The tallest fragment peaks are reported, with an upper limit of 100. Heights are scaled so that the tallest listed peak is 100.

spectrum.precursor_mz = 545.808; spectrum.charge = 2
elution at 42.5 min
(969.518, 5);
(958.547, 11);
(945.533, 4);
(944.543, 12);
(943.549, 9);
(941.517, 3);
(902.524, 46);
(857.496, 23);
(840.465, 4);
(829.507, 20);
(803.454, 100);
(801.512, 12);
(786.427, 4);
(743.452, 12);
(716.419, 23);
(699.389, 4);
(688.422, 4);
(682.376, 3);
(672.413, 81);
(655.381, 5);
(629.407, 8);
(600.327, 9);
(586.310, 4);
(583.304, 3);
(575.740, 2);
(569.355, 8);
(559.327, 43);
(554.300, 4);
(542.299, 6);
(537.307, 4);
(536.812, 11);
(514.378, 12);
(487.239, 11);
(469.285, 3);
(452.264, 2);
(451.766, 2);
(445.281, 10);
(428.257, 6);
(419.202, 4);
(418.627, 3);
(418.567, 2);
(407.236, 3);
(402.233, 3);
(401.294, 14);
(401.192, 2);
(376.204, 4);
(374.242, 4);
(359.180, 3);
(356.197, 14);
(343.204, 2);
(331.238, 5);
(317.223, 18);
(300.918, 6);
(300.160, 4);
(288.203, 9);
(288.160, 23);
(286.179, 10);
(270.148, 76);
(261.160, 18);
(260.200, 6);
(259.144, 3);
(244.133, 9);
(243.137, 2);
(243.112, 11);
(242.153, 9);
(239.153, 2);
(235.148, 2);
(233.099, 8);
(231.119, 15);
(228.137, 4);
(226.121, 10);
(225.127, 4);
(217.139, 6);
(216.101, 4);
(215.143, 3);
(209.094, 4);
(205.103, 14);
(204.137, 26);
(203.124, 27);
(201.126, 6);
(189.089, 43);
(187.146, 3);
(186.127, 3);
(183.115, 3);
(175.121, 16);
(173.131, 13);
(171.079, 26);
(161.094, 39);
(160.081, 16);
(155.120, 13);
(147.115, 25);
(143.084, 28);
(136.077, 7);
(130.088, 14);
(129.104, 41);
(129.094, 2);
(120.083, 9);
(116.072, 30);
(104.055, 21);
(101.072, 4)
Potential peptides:
1) STVMLNQLGK	99%
Modified residues: none; Calculated mass: 1089.5852 Da; Protein: Toxic anion resistance protein (RAK27_13155, A0AAW9JS43); Position in protein: 82-91; Species: Carnobacterium maltaromaticum; Residues the ladder does not order: S1-T2
Fragment assignments: 101.07 Imm-Q | 104.06 Imm-M | 129.10 y1-H2O | 130.09 y1-NH3 | 147.12 y1 | 161.09 a2 | 171.08 b2-H2O | 173.13 int TV-CO | 183.12 int TV-H2O | 186.13 y2-H2O | 189.09 b2 | 201.13 int TV | 203.12 int VM-CO | 204.14 y2 | 228.14 int LN | 231.12 int VM | 242.15 int QL | 243.11 int NQ | 270.15 b3-H2O | 288.16 b3 | 317.22 y3 | 356.20 int LNQ | 359.18 int MLN | 401.19 b4-H2O | 402.23 y7^2 | 419.20 b4 | 428.26 y4-NH3 | 445.28 y4 | 451.77 y8^2 | 452.26 y8^2 isotope | 469.29 int LNQL | 487.24 int MLNQ | 542.30 y5-NH3 | 559.33 y5 | 655.38 y6-NH3 | 672.41 y6 | 786.43 y7-NH3 | 803.45 y7 | 902.52 y8

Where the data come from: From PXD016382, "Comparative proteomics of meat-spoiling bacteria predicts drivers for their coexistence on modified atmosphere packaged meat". Sample details: material: bacterial cells; medium: meat simulation medium; time: exponential growth phase. Protein cleavage by trypsin. These are HCD spectra acquired on Q Exactive HF-X.